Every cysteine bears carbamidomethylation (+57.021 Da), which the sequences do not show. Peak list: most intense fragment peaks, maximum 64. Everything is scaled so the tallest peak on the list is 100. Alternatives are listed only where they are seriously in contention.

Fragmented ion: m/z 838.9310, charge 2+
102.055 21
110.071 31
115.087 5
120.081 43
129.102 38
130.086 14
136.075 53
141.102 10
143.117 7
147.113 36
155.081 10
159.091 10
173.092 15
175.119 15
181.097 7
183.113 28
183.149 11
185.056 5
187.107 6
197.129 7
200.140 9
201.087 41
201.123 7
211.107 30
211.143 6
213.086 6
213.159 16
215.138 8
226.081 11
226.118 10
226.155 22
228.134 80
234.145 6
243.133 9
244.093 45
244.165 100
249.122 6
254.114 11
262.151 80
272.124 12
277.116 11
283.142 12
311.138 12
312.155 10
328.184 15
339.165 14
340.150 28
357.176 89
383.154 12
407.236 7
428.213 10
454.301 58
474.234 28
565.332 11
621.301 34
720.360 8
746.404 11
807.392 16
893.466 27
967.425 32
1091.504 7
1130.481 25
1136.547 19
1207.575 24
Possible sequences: {"LNEIANEFYEPLPK": "almost certain, 99%"}
Elemental formula: C78H117N17O24
Monoisotopic mass: 1675.8457 Da
Share of listed intensity explained: 58%
Backbone bonds with an ion: 7 of 13
Protein: Sphingolipid delta(4)-desaturase (DASC09_002200, A0AAV5QEL6)
Position in protein: 322-335
Precursor neutral mass: 1675.847 Da
Peak assignments: 102.055 [imm. E], 120.081 [imm. F], 129.102 [y1-H2O], 130.086 [y1-NH3], 136.075 [imm. Y], 147.113 [y1], 183.149 [int. PL-CO], 200.140 [a2], 211.107 [b2-NH3], 211.143 [int. PL], 215.138 [int. EI-CO], 226.081 [int. NE-H2O], 226.155 [y2-H2O], 228.134 [b2], 243.133 [int. EI], 244.093 [int. NE], 244.165 [y2], 249.122 [int. EF-CO], 277.116 [int. EF], 283.142 [int. FY-CO], 311.138 [int. FY], 339.165 [b3-H2O], 340.150 [b3-NH3], 357.176 [b3], 428.213 [int. NEIA], 454.301 [y4], 565.332 [y5-H2O], 746.404 [y6], 893.466 [y7]

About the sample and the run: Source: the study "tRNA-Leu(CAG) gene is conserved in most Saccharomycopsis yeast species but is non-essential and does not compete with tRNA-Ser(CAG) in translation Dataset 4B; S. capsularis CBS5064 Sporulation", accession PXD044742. organism=Saccharomycopsis capsularis. Conditions of this sample: strain: CBS 5064; material: cells; treatment: sporulation conditions; medium: YM agar; time: 24 days at 25 °C. Protein digestion was performed with trypsin. Measurements were performed with Q Exactive as the instrument. The peak lists were processed by MaxQuant, which moves fragments of known charge to their 1+ m/z.